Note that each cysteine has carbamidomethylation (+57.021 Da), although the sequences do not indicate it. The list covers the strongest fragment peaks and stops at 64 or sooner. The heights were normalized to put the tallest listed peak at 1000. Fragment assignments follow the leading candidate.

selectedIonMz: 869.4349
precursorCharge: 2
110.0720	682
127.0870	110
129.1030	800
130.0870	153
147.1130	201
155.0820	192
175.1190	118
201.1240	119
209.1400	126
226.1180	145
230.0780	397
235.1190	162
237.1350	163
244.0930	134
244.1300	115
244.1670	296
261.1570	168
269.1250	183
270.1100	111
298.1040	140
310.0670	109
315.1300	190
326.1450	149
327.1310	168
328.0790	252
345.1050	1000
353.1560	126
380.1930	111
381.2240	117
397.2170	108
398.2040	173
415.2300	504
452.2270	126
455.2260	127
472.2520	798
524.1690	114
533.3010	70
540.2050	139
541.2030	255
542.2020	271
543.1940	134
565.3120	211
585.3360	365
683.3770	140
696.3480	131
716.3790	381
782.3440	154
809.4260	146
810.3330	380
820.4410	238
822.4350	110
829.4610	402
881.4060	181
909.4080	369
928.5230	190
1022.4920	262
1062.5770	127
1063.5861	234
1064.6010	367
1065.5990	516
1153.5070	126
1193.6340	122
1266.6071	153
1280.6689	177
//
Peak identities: {"y1": 147.11, "y2": 261.16, "y4": 415.23, "y5": 472.25, "y6": 585.34, "y7": 716.38, "y8": 829.46, "y9": 928.52, "y10": 1065.60, "y10(2+)": 533.30, "y12": 1193.63, "y13": 1280.67, "b2": 230.08, "b3": 345.11, "b8": 810.33, "b9": 909.41, "b10": 1022.49, "b12": 1266.61, "y1-H2O": 129.10, "y1-NH3": 130.09, "y2-NH3": 244.13, "y4-H2O": 397.22, "y4-NH3": 398.20, "y5-NH3": 455.23, "b3-NH3": 328.08, "a8": 782.34, "internal-GP-CO": 127.09, "internal-GP": 155.08, "internal-LS": 201.12, "internal-HV-CO": 209.14, "internal-HV": 237.14, "internal-PGN": 269.13, "internal-GPGN": 326.15, "internal-SGAH": 353.16, "imm. H": 110.07}
First choice: DNDLSGAHVIMLGPGNK, probability 99%
Modified residues: none
Chemical formula: C73H120N22O25S
Calculated mass: 1736.8516 Da
Error: +2.1 ppm
Explained intensity: 68%
Measured neutral mass: 1736.855 Da
Residues whose order the peaks leave open: D1-N2, G6-A7, P14-G15

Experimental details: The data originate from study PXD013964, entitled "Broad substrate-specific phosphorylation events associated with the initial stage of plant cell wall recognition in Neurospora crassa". The sample comes from Neurospora crassa. The sample: strain: FGSC 2489; genotype: wild type; medium: Vogel's salts, pre-grown on 2% sucrose; treatment: cellobiose; dose: 0.5%; time: 2 minute. The digesting enzyme was trypsin. The instrument in this experiment was Q Exactive.